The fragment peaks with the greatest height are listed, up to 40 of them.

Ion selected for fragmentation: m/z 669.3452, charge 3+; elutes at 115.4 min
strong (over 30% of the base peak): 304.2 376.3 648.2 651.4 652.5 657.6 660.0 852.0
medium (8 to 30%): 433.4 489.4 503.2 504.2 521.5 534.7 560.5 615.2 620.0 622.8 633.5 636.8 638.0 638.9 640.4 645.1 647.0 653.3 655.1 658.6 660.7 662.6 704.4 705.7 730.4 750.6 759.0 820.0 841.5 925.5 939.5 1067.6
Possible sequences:
1. (tmt)-AYNM(ox)VDIIHSVVDER: strong, 90%
Mods: a TMT 6/10/11-plex tag on the N-terminus and oxidation on M4
Formula: C84[13C]4H141N22[15N]O28S
Calculated mass: 2005.0142 Da
Intensity explained: 26%
Backbone bonds with an ion: 4 of 14
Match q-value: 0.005
Neutral mass: 2005.014 Da
Peak annotations: 304.2 is y2, 534.7 is y9++, 560.5 is b3-H2O, 704.4 is y6, 841.5 is y7, 852.0 is b13++, 939.5 is b6, 1067.6 is y9

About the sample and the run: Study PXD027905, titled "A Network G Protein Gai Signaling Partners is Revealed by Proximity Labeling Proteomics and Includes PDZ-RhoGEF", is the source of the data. Source organism: Homo sapiens. Proteins were subjected to digestion with trypsin. Instrument: Orbitrap Fusion (fragmentation by CID). Fragment tolerance: 0.5 m/z.